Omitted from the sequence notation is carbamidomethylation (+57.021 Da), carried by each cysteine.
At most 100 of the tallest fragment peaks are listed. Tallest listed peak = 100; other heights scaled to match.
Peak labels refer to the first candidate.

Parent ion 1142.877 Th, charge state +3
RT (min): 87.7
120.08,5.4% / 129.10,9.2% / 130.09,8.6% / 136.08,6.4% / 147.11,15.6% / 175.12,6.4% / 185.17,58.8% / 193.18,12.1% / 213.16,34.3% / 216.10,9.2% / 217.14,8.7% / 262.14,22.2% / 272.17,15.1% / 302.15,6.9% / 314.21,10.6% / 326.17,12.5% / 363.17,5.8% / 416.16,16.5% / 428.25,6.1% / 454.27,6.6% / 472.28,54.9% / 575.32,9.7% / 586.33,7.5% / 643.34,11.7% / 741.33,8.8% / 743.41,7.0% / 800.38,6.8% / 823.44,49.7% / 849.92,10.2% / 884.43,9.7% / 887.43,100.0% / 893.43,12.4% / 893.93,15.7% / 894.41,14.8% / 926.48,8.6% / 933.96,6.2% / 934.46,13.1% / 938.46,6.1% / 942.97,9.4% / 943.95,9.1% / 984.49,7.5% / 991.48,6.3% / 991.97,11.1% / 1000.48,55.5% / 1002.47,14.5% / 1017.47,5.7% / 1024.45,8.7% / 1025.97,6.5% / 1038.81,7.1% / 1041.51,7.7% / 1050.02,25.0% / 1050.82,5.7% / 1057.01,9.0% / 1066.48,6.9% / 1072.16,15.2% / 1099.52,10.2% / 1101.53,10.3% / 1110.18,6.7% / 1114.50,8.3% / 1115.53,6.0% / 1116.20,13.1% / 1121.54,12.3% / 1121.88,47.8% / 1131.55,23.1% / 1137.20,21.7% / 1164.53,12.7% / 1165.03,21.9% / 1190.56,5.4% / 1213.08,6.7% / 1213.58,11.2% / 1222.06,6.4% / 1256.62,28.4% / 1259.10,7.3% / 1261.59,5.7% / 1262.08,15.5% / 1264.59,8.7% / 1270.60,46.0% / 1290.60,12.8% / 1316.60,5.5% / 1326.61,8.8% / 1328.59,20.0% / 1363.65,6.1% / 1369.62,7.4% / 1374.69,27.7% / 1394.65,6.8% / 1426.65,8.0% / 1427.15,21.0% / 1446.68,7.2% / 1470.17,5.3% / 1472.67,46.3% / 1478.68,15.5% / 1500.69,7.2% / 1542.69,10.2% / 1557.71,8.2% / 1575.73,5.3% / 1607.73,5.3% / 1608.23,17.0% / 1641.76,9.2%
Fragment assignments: 120.08 -> imm. F | 129.10 -> y1-H2O | 130.09 -> y1-NH3 | 136.08 -> imm. Y | 147.11 -> y1 | 185.17 -> a2 | 213.16 -> b2 | 216.10 -> int(TN) | 262.14 -> y2 | 314.21 -> b3 | 326.17 -> int(PLD) | 363.17 -> int(TNF) | 416.16 -> int(PM(+15.99)GN) | 428.25 -> b4 | 454.27 -> y4-H2O | 472.28 -> y4 | 575.32 -> b5 | 586.33 -> y5 | 643.34 -> y6 | 823.44 -> y8-CH4SO | 849.92 -> b15 2+ | 884.43 -> b16-H2O 2+ | 887.43 -> y8 | 893.43 -> b16 2+ | 893.93 -> b16 2+ M+1 | 933.96 -> b17-H2O 2+ | 934.46 -> b17-NH3 2+ | 938.46 -> y9-CH4SO | 942.97 -> b17 2+ | 984.49 -> b9 | 991.48 -> b18-H2O 2+ | 991.97 -> b18-NH3 2+ | 1000.48 -> b18 2+ | 1002.47 -> y9 | 1041.51 -> b19-NH3 2+ | 1050.02 -> b19 2+ | 1072.16 -> y28 3+ | 1099.52 -> b10 | 1101.53 -> y10-CH4SO | 1121.54 -> precursor-CH4SO 3+ | 1121.88 -> precursor-CH4SO 3+ M+1 | 1131.55 -> b20 2+ | 1137.20 -> precursor-NH3 3+ | 1213.08 -> b21 2+ | 1213.58 -> b21 2+ M+1 | 1222.06 -> y21 2+ | 1261.59 -> b22-H2O 2+ | 1262.08 -> b22-NH3 2+ | 1264.59 -> y11-CH4SO | 1270.60 -> b22 2+ | 1290.60 -> y22 2+ | 1328.59 -> y11 | 1363.65 -> y12-CH4SO | 1369.62 -> y24 2+ | 1394.65 -> y25-CH4SO 2+ | 1426.65 -> y25 2+ | 1427.15 -> y25 2+ M+1 | 1478.68 -> y13-CH4SO | 1542.69 -> y13 | 1575.73 -> y28-CH4SO 2+ | 1607.73 -> y28 2+ | 1608.23 -> y28 2+ M+1 | 1641.76 -> y14
Best hit: VITNFNSAHDTDRNLSVDVYYDPM(+15.99)GNPLDK
Certainty: confident
Other candidates: n/a
Backbone bonds with an ion: 21 of 29
From protein: Protein-glutamine gamma-glutamyltransferase E (TGM3, Q08188)
Taxon: Homo sapiens
Precursor neutral mass: 3425.609 Da

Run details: Origin (species): Homo sapiens. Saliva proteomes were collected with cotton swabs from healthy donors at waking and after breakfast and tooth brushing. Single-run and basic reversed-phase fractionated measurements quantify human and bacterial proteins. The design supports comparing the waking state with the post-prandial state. Digestion protease: trypsin. MS/MS fragmentation: HCD.